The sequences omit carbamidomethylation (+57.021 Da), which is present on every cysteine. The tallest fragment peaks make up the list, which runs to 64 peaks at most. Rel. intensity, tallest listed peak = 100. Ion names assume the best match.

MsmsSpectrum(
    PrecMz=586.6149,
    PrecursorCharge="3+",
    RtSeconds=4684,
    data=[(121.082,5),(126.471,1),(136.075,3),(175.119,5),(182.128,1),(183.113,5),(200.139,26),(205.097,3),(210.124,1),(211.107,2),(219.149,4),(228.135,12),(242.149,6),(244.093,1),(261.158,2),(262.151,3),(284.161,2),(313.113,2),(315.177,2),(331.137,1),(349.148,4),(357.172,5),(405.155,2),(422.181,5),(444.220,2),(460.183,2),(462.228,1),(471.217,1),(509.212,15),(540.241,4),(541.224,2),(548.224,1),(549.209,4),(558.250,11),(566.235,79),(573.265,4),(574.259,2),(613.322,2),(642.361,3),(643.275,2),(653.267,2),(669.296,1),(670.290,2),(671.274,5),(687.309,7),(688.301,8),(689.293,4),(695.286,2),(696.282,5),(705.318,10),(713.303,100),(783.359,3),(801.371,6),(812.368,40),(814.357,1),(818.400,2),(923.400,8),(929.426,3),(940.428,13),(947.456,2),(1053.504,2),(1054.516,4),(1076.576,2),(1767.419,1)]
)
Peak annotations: y_1 (175.119), a_2 (200.139), internal FG (205.097), b_2-H2O (210.124), b_2-NH3 (211.107), b_2 (228.135), internal LQ (242.149), internal EN (244.093), internal FL (261.158), y_2 (262.151), internal NSF-H2O (331.137), internal NSF (349.148), b_3 (357.172), y_3-NH3 (405.155), y_3 (422.181), b_4 (471.217), y_4 (509.212), b_5-H2O (540.241), b_5-NH3 (541.224), y_5-H2O (548.224), y_5-NH3 (549.209), b_5 (558.250), y_5 (566.235), b_6-H2O (687.309), b_6-NH3 (688.301), y_6-H2O (695.286), y_6-NH3 (696.282), b_6 (705.318), y_6 (713.303), b_7-NH3 (801.371), y_7 (812.368), b_7 (818.400), y_8-NH3 (923.400), b_8-NH3 (929.426), y_8 (940.428), y_9 (1053.504)
Putative IDs:
1. NLENSFLQVFGSCSR | 0.99
Precursor mass error: +1.5 ppm; Share of listed intensity explained: 85%; Protein match: Uncharacterized protein (SMACR_03547, A0A8S9A658); Neutral mass: 1756.823 Da

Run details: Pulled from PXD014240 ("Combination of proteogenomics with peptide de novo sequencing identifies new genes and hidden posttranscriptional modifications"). In terms of species, the sample is from Sordaria macrospora. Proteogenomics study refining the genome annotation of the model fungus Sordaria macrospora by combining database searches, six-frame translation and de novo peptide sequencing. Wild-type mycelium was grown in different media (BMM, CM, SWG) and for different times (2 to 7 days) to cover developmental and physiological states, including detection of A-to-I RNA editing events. The sample: strain: R19027 (wild type); genotype: wild type; genome: PRJNA391581; material: mycelium; time: 7 days; medium: BMM liquid medium; method: trypsin digestion, pH 8. The digesting enzyme was trypsin.